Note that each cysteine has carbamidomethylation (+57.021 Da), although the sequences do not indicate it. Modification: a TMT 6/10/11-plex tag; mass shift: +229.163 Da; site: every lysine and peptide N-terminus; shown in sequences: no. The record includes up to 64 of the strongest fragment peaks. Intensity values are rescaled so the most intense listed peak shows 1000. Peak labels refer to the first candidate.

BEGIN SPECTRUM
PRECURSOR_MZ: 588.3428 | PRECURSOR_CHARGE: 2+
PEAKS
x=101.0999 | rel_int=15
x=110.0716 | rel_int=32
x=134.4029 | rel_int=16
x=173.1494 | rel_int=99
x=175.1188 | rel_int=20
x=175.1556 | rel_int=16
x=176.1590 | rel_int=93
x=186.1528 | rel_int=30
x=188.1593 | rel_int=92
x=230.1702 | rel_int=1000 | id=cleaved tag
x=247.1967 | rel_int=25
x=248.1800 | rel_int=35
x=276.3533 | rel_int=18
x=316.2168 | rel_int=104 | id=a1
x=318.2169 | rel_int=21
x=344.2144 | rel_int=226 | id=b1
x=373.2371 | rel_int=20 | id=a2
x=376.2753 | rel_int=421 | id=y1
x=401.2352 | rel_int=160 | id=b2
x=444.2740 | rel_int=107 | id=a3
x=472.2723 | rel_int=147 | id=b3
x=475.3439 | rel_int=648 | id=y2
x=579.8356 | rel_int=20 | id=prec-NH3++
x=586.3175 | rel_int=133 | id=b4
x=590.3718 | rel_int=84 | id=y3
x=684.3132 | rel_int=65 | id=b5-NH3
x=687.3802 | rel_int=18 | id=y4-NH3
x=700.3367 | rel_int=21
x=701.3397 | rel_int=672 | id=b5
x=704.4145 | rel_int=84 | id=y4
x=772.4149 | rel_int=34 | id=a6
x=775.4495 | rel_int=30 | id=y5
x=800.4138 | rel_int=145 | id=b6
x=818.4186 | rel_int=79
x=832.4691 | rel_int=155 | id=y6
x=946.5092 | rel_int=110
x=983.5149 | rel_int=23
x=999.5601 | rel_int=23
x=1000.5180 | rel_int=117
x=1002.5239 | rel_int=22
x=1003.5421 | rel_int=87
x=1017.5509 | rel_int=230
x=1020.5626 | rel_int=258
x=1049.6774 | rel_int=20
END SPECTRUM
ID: NGANDVK (confidence 0.99)
Elemental formula: C44[13C]8H88N12[15N]2O16
Error: -0.1 ppm
Matched intensity: 74%
Backbone bonds with an ion: 6 of 6
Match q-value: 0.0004
From protein: cAMP-dependent protein kinase catalytic subunit PRKX (PRKX, P51817)
Location: 292-298
Neutral mass: 1174.671 Da

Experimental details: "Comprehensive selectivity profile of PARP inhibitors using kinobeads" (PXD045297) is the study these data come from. The sample was sourced from Homo sapiens. Experimental condition: material: lysate mix of HEK293, K-562, HepG2 cells and placenta; method: kinobeads pull-down, TMT labelled. Enzyme used for proteolysis: trypsin.